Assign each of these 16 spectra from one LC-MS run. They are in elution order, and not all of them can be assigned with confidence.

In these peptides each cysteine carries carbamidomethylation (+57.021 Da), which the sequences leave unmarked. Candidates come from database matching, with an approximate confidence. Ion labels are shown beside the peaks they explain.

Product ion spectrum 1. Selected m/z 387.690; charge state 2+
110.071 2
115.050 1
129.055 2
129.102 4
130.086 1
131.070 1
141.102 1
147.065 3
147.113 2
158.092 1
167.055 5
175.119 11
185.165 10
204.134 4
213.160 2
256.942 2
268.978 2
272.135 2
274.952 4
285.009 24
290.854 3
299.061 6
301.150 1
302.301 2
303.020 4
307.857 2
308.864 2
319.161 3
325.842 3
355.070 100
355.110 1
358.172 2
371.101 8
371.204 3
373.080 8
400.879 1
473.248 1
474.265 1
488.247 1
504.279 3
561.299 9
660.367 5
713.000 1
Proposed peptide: unknown

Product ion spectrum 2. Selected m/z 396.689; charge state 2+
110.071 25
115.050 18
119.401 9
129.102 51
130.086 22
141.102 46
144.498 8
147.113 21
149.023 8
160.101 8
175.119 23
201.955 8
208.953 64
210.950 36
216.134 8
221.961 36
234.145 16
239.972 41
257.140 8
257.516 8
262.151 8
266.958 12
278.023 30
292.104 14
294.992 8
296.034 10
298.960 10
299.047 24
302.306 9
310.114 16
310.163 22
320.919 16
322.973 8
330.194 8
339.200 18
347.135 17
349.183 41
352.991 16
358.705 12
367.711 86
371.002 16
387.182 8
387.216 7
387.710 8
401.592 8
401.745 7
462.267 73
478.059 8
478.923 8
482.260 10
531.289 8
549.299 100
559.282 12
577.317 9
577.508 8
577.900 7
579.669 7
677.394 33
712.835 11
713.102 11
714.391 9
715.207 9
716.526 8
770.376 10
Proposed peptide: unassigned

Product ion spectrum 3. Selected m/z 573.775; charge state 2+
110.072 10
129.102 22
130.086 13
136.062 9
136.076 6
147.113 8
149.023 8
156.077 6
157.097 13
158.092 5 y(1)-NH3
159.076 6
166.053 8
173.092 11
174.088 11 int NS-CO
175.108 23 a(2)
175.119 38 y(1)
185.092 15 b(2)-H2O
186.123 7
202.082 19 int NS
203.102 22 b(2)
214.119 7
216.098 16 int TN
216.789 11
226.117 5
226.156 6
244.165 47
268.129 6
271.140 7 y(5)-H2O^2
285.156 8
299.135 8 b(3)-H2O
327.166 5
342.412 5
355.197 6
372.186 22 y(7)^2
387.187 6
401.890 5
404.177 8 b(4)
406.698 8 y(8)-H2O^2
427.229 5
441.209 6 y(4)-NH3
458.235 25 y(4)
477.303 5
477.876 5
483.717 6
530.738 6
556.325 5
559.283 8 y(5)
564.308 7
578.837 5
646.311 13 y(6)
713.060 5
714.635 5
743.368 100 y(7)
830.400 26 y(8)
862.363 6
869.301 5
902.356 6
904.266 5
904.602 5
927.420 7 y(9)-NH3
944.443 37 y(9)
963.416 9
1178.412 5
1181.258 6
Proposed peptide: TTNSPSTPADR
Posterior probability: 99%
Other contenders: -
Protein's organism: Phaffia rhodozyma

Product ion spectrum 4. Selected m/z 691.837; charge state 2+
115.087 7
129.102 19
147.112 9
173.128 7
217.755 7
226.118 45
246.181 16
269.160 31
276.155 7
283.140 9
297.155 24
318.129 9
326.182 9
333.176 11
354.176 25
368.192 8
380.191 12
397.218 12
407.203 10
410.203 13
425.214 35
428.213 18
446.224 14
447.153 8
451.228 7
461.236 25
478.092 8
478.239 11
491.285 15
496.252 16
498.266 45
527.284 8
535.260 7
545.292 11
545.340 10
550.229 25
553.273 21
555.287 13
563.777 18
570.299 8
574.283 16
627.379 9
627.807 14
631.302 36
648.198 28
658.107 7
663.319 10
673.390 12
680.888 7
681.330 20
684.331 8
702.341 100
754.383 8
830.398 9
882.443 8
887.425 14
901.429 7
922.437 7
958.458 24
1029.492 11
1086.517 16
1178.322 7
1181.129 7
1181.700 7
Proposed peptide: no peptide assigned

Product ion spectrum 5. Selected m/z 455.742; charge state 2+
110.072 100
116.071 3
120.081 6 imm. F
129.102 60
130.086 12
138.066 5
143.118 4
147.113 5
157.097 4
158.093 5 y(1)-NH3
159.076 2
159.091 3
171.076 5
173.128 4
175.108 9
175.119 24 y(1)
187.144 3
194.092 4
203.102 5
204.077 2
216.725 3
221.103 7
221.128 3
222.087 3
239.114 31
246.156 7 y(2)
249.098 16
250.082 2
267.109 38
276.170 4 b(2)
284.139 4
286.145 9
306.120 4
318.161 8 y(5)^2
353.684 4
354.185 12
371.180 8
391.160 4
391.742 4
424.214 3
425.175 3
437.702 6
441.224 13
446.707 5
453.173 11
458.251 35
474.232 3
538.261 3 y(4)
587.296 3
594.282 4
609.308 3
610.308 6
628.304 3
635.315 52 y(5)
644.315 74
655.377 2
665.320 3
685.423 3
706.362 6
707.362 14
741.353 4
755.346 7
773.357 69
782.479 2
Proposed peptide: FKPYEAR
Posterior probability: 50%
Other contenders: -
Further peaks fit a co-eluting peptide: HEGEPWR, charge 2, m/z 455.71; its peaks: b(2) 267.109, b(4) 453.173, y(3) 458.251, y(4) 587.296, y(5) 644.315, y(6) 773.357

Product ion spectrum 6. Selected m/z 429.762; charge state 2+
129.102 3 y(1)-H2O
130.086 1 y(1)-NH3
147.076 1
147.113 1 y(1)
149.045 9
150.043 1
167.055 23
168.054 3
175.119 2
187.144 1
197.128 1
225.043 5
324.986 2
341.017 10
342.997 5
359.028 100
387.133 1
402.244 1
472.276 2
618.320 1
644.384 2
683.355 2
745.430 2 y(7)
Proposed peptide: LGKAREGK
Posterior probability: 70%
Other contenders: -

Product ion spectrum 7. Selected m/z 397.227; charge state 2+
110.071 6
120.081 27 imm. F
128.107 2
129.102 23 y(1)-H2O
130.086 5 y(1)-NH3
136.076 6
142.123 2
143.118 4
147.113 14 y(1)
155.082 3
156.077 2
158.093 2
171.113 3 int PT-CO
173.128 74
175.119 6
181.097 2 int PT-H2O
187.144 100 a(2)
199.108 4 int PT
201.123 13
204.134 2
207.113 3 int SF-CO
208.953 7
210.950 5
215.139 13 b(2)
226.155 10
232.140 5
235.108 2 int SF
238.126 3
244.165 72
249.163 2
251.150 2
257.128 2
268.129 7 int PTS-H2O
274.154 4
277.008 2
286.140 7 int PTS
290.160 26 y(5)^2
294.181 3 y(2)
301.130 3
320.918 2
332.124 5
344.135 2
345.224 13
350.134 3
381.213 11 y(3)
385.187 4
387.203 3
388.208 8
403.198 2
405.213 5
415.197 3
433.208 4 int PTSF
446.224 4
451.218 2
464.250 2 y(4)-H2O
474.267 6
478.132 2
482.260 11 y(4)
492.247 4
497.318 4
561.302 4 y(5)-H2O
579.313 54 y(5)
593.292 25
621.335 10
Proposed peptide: TLPTSFK
Posterior probability: 90%
Other contenders: -
Protein's organism: Phaffia rhodozyma

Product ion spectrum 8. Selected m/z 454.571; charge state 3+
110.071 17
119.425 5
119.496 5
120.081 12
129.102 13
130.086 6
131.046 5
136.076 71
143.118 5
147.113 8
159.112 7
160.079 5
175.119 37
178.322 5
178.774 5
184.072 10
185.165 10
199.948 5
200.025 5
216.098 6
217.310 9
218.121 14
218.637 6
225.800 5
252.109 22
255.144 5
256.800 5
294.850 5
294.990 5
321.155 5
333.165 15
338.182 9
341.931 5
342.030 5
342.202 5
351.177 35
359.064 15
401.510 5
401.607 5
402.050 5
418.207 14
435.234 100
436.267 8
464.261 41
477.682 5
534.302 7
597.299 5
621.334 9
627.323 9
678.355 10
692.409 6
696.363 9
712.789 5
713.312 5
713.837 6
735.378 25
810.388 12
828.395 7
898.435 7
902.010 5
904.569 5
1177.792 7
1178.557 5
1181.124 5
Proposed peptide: no peptide assigned

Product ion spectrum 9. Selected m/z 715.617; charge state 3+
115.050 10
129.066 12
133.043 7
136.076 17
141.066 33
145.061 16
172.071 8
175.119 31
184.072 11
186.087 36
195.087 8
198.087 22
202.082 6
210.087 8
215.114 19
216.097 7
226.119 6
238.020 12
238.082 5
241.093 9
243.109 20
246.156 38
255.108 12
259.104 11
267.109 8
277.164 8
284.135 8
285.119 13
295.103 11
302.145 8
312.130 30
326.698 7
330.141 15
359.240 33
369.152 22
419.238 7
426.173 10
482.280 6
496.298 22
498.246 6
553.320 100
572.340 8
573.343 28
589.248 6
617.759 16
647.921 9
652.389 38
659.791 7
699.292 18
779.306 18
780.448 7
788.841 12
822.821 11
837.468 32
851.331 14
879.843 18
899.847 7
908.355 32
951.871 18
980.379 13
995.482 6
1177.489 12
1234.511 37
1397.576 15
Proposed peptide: none found

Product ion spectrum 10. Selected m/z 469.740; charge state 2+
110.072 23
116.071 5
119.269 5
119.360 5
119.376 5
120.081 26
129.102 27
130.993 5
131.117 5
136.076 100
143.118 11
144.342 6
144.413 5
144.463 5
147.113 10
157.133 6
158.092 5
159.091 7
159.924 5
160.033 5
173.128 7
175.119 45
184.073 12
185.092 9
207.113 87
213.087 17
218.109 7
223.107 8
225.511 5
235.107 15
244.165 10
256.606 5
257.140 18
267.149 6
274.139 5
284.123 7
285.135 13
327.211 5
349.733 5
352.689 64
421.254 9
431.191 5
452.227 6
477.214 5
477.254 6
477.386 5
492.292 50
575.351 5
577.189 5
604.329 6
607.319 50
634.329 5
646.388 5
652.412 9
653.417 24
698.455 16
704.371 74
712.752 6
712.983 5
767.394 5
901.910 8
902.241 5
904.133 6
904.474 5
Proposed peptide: unidentified

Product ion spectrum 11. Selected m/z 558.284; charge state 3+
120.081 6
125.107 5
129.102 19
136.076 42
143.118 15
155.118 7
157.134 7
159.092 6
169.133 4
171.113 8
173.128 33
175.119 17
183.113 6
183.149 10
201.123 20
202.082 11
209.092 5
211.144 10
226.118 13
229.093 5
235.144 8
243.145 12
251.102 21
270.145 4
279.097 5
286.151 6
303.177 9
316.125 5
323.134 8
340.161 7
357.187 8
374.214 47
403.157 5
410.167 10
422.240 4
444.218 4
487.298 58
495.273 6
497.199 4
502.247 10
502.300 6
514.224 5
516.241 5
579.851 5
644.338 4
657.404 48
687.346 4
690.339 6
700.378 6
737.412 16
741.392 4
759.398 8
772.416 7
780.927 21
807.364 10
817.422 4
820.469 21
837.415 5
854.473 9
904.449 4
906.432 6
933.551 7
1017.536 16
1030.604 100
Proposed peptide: unidentified
Some peaks fit a peptide that may have been co-isolated: LSSNNKPLYVALAQR, charge 3, m/z 558.65; its peaks: y(1) 175.119, b(2) 201.123, y(2) 303.177, y(3) 374.214, y(4) 487.298, b(5) 516.241, b(6) 644.338, y(6) 657.404, b(7) 741.392, y(7) 820.469, b(8) 854.473, y(8) 933.551, b(9) 1017.536, y(9) 1030.604

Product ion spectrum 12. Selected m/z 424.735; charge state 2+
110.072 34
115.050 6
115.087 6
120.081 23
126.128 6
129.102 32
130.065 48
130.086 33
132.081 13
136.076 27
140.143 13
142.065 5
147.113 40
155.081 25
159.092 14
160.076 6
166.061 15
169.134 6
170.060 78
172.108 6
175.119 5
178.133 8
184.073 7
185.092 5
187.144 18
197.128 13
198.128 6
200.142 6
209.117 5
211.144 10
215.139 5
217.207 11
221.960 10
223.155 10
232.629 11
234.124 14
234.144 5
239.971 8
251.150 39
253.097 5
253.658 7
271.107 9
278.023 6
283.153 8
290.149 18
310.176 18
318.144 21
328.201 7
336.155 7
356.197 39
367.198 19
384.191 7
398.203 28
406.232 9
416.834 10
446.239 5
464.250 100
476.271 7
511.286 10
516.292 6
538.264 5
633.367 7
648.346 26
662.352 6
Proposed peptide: unknown

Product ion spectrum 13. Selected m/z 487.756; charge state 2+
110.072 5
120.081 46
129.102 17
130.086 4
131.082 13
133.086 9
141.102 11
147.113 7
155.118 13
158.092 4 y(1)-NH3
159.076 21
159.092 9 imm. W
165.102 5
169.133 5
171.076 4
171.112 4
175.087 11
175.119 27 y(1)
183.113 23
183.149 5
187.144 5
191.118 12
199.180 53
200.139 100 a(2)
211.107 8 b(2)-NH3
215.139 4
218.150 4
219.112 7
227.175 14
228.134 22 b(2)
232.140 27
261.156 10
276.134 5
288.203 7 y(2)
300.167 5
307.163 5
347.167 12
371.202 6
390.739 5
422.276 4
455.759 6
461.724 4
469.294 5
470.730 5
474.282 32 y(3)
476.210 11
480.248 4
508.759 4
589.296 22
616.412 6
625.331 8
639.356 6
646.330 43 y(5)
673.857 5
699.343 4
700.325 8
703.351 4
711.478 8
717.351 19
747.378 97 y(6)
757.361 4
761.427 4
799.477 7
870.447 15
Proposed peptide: NLTGDWLR
Posterior probability: 80%
Other contenders: -

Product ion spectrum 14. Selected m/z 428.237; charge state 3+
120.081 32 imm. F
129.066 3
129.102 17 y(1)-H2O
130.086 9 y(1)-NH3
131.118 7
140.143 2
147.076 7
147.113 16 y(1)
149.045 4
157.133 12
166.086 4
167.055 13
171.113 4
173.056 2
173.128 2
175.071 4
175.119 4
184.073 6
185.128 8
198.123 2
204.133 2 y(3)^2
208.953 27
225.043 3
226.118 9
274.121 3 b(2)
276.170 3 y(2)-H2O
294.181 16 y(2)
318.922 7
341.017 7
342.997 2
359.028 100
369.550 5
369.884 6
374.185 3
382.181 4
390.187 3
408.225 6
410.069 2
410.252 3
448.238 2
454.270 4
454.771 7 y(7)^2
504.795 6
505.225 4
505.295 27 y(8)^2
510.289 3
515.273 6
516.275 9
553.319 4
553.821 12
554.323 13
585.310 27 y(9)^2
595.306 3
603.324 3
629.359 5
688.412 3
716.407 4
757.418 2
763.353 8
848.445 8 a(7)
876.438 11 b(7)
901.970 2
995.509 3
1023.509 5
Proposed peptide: ICTRPFTIFK
Posterior probability: 90%
Other contenders: -
Protein's organism: Phaffia rhodozyma

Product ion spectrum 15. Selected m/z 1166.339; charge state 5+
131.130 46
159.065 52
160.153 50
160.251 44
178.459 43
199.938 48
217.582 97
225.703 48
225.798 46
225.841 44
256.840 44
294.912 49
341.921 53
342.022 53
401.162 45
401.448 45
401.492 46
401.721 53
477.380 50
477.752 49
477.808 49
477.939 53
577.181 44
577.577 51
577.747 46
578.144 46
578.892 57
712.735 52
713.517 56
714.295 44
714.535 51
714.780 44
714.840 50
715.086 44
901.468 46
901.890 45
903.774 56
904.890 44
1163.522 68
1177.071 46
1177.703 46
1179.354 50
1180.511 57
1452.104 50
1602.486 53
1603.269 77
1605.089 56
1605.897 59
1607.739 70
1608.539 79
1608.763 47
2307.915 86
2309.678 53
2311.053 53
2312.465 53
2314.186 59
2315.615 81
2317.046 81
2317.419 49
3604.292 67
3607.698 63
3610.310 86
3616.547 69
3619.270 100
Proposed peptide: not identified

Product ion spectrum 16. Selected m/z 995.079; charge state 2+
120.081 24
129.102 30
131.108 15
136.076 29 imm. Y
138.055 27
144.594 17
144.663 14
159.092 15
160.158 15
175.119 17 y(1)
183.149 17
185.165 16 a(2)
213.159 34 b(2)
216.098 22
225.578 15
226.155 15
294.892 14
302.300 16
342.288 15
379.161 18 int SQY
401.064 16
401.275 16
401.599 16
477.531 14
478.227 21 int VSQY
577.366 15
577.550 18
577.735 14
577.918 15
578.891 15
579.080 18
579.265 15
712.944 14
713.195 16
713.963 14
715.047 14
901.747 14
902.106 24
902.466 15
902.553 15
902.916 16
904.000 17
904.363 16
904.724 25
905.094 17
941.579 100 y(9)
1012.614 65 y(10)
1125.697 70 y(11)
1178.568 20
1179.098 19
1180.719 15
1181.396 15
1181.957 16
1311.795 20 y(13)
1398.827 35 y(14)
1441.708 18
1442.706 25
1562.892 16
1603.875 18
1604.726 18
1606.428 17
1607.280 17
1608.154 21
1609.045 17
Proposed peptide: IVSQYSSVLAPIAVSSVLR
Posterior probability: 85%
Other contenders: -
Protein's organism: Phaffia rhodozyma

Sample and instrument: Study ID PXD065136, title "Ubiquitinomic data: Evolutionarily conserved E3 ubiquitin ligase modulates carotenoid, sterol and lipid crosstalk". organism=Phaffia rhodozyma. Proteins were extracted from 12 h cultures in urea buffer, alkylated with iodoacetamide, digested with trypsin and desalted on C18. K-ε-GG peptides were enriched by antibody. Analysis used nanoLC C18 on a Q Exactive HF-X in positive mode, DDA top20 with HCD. Experimental condition: strain: CBS 6938; material: cells; time: 12 h culture; extract: K-ε-GG ubiquitin remnant peptide enrichment. The digestion used trypsin. MS instrument: Q Exactive HF-X | fragmentation: HCD.